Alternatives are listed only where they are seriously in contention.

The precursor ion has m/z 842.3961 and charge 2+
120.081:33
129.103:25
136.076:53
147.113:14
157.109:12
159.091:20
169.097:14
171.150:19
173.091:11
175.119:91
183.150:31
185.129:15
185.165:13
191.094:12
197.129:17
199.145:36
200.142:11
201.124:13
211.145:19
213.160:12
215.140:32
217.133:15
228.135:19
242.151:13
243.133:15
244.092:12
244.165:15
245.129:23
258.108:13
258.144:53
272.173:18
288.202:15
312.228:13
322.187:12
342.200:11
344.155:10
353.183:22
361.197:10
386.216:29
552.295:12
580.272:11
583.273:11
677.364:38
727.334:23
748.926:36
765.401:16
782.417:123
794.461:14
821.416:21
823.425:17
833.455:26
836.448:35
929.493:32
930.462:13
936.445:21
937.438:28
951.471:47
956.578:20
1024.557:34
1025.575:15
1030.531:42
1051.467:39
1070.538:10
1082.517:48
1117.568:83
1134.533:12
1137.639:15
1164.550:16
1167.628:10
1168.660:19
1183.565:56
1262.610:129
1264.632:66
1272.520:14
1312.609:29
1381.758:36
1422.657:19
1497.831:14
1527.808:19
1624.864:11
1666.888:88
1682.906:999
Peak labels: 175.119 [y1+]; 272.173 [y2+]; 386.216 [y3+]; 782.417 [y7+]; 929.493 [y8+]; 1030.531 [y9+]; 1117.568 [y10+]; 1264.632 [y11+]; 1183.565 [b12+]; 157.109 [y1-H2O+]; 765.401 [y7-NH3+]; 120.081 [imm F]
Shortlist:
#1 GSGSMFSTFPALDNPR | 95%
Mass error: +3.2 ppm | Backbone bonds with an ion: 9 of 15 | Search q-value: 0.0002 | Source protein: Cytochrome c biogenesis protein CcsB (ccsB, A0ABY3Z3D2) | Taxon: Streptomyces rimosus | Order not shown by the fragments: G1-M5, P10-L12
Likely interfering peptide: ELQETMDANVMVFR, charge 2, m/z 841.90; its peaks: 243.133 [b2+]; 322.187 [y2+]; 552.295 [y4+]; 836.448 [y7+]; 951.471 [y8+]; 1082.517 [y9+]; 1312.609 [y11+]

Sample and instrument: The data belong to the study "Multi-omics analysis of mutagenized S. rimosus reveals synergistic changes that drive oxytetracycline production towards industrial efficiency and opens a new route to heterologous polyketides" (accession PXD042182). The sample is from Streptomyces rimosus subsp. rimosus. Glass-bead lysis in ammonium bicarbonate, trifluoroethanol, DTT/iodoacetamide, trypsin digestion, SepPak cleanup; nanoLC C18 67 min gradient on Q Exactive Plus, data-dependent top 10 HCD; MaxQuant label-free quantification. Conditions of this sample: material: cells. Peptides were generated by digestion with trypsin. Fragment m/z values are singly charged equivalents where a charge could be assigned, and as recorded otherwise.